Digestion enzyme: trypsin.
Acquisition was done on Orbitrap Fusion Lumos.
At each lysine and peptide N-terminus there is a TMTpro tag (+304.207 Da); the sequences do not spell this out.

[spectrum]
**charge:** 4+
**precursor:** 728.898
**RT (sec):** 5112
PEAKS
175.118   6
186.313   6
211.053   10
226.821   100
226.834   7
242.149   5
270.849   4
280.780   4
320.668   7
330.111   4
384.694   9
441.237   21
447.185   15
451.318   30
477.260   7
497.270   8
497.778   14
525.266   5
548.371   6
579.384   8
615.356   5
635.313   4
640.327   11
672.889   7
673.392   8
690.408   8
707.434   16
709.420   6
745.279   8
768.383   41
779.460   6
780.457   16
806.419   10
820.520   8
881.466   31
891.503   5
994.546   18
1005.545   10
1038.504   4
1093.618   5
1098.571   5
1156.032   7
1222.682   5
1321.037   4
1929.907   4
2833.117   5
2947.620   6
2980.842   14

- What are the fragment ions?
  451.318	y1
477.260	b2
525.266	int. PAGEGL
615.356	y9-H2O²⁺
640.327	b3
672.889	y10²⁺
673.392	y10²⁺+i
690.408	y3-NH3
707.434	y3
768.383	b4
820.520	y4
881.466	b5
994.546	b6
1093.618	b7

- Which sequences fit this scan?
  {"GDYQIIVESMQPAGEGLLQQK": "99%"}

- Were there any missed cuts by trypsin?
  No site was missed.